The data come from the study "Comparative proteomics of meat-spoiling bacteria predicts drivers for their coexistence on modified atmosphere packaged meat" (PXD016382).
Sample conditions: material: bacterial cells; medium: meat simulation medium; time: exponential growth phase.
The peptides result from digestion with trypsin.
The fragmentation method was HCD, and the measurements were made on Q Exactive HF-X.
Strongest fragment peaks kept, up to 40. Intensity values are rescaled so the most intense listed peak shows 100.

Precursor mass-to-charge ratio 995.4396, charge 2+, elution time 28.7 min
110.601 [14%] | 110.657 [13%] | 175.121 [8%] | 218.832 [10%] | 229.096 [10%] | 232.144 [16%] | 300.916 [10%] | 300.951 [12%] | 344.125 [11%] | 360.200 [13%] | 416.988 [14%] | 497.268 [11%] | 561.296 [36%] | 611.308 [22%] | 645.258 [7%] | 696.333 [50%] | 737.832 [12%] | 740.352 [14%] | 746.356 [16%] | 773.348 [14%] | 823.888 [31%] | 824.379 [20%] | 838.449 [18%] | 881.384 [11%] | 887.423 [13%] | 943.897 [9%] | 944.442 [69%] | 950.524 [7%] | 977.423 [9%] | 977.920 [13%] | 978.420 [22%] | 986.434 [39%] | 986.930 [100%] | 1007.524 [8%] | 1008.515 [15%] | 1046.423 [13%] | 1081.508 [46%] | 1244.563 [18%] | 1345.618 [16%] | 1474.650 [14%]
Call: NNDTAETYHGFENHQGR
ID confidence: secure, 99%
Formula: C82H116N28O31
Calculated mass: 1988.8361 Da
Error: +14.3 ppm
Matched intensity: 63%
Bonds covered: 15 of 16
Protein match: Lipid II isoglutaminyl synthase (glutamine-hydrolyzing) subunit GatD (gatD, A0AB35G1G4)
Location: 148-164
Observed mass: 1988.865 Da
Peak identities:
175.121	y1
229.096	b2
232.144	y2
344.125	b3
360.200	y3
497.268	y4
611.308	y5
645.258	b6
737.832	y12^2
740.352	y6
773.348	y13^2
823.888	y14^2
881.384	y15^2
887.423	y7
944.442	y8
986.434	precursor-H2O^2
986.930	precursor-NH3^2
1046.423	b9
1081.508	y9
1244.563	y10
1345.618	y11
1474.650	y12